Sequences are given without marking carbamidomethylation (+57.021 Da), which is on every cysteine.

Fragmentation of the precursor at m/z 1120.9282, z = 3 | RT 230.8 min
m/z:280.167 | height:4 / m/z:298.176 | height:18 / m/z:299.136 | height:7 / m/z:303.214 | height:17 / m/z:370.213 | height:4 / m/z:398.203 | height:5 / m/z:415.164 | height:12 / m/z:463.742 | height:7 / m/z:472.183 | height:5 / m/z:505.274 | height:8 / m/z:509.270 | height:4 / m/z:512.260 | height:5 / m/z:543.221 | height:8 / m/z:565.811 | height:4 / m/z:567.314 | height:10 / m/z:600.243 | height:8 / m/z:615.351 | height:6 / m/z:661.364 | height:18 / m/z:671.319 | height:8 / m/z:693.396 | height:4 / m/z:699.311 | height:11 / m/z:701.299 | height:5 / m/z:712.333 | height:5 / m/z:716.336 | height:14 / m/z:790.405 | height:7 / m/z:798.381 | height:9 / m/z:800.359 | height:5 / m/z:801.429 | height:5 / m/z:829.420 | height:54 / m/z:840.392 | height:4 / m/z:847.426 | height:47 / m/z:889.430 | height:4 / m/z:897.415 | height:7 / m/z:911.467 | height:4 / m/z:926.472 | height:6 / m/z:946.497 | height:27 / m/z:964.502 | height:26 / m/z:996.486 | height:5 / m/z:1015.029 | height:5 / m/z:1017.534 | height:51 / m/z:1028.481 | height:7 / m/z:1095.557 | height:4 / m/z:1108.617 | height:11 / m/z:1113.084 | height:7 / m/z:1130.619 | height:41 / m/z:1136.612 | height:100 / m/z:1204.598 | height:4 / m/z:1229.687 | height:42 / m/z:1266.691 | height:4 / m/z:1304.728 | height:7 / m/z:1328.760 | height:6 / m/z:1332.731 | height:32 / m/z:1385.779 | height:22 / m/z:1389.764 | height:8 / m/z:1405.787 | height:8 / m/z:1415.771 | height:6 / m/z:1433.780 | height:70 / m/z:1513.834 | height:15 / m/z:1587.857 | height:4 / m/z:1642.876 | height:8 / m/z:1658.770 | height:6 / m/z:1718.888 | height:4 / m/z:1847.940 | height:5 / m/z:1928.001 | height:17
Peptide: (pyro)-QGLYDRLPPLPVTPGMEGAGVVIAVGEGVSDRK (prob. 99%)
Molecular formula: C149H242N40O46S; Protein match: Synaptic vesicle membrane protein VAT-1 homolog (VAT1, Q99536); Taxon: Homo sapiens; Residues the ladder does not order: Q1-R6, P9-L10, P11-V12, P14-G15, G18-A19, G28-V29, S30-D31, R32-K33
Fragment annotation: 1136.61 (b10); 1433.78 (b13); 829.42 (b7); 1017.53 (y10); 847.43 (y8); 1229.69 (y12); 1130.62 (y11); 1332.73 (b12); 946.50 (y9); 964.50 (y20(2+)); 1385.78 (y14); 298.18 (PVT internal); 661.36 (y6); 303.21 (y2); 1928.00 (y20); 1513.83 (y16); 716.34 (b6); 415.16 (PGME internal); 1108.62 (a10); 699.31 (b6-17); 1642.88 (y17); 543.22 (PGMEGA internal); 505.27 (y4); 1405.79 (a13); 463.74 (b8(2+)); 790.41 (y7); 1113.08 (y23(2+)); 1415.77 (b13-18); 1328.76 (y13); 615.35 (y12(2+)); 926.47 (b8); 801.43 (a7); 1847.94 (b17); 1015.03 (y21(2+)); 472.18 (PGMEG internal); 280.17 (PVT-18 internal); 1718.89 (b16); 509.27 (y10(2+)); 565.81 (y11(2+)); 1587.86 (b15); 693.40 (y14(2+))

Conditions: Sampled organism(s): Homo sapiens. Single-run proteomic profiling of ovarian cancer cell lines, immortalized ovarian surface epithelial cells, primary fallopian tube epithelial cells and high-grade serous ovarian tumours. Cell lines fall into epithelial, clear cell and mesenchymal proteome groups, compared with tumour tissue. Sample conditions: material: cell line; strain: OVCAR5. Proteins were digested with trypsin. Fragmentation used: HCD.